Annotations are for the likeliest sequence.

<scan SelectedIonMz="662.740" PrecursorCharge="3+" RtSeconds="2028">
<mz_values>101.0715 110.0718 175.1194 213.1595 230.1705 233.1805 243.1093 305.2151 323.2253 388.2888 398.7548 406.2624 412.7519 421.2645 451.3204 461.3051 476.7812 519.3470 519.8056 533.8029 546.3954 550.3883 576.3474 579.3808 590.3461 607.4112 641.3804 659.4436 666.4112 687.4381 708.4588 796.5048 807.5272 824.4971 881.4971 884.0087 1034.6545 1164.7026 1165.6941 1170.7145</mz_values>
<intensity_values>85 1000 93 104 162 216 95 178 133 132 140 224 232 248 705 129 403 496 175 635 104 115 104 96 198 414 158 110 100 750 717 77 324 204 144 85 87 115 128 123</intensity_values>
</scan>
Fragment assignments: y1 = 451.3204; y2 = 550.3883; y3 = 607.4112; y4 = 708.4588; y5 = 807.5272; y7 = 1034.6545; b1 = 406.2624; b2 = 519.3470; b4 = 687.4381; b5 = 824.4971; b5++ = 412.7519; b6++ = 476.7812; b7++ = 533.8029; b8++ = 590.3461; y9-H2O++ = 641.3804; a4 = 659.4436; a5 = 796.5048; int. LV = 213.1595; int. QN = 243.1093; imm(Q) = 101.0715; imm(H) = 110.0718; whole tag = 305.2151
Peptide: (+304.21)-TIPAHQNLVTGVK(+304.21) [0.99]
Modifications: a TMTpro tag on the N-terminus and a TMTpro tag on K13; Monoisotopic mass: 1985.1919 Da; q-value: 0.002; Taxon: Homo sapiens; Observed mass: 1985.198 Da; Residues the ladder does not order: P3-A4

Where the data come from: The sample was taken from Homo sapiens. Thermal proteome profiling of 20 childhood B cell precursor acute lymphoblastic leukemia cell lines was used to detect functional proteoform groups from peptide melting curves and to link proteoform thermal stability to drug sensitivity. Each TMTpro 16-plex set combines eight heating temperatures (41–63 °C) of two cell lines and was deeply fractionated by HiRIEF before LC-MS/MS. Experimental condition: material: cells; health: childhood B cell precursor acute lymphoblastic leukemia; extract: soluble protein after heat treatment; fraction: 56. Peptides were generated by digestion with trypsin. Fragment spectra were generated by HCD and measured on Q Exactive HF.